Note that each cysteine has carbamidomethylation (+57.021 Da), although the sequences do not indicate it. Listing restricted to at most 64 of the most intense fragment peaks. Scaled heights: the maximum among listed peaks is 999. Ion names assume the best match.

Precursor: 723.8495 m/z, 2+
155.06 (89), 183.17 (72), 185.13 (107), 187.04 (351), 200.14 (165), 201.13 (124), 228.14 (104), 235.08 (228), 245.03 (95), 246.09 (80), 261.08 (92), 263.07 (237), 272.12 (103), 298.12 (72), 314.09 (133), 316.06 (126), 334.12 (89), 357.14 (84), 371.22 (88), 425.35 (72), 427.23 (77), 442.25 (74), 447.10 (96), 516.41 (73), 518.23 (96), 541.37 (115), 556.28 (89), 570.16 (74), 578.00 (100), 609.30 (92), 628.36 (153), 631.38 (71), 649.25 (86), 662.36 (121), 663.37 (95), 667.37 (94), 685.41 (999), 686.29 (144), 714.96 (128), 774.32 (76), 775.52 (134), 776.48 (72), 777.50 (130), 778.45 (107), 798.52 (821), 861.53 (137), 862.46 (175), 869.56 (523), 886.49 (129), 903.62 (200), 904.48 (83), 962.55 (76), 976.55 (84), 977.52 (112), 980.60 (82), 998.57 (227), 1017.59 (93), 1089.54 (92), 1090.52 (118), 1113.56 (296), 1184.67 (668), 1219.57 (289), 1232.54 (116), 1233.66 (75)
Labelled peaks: {"y1+ +R(+10)": 185.13, "y2+ +S": 272.12, "y3+ +V": 371.22, "y5+ +GL": 541.37, "y6+ +S": 628.36, "y7+ +G": 685.41, "y8+ +L": 798.52, "y9+ +A": 869.56, "y10+ +E": 998.57, "y11+ +D": 1113.56, "y12+ +A": 1184.67, "b2+ +MM": 263.07, "b3+ +A": 334.12, "b6+ +DEA": 649.25, "y7-H2O+": 667.37, "y10-H2O+": 980.60, "b2-H2O+": 245.03, "b3-H2O+": 316.06, "b6-H2O+": 631.38, "a2+": 235.08, "p-H2O++": 714.96, "y7+ iso1": 686.29}
Potential peptides: {"MMADEALGSGLVSR(+10)": 0.99}
Modifications: a heavy SILAC label on R14; Theoretical neutral mass: 1445.6882 Da; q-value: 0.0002; From protein: Delta(3,5)-Delta(2,4)-dienoyl-CoA isomerase, mitochondrial (ECH1, Q13011); Organism: Homo sapiens; Precursor neutral mass: 1445.684 Da; Order taken from the database: G10-L11

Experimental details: Sample from Homo sapiens. Digest: trypsin. Fragmentation: HCD; instrument: Orbitrap Ascend. Fragment masses are of low resolution, good to about 0.5 m/z.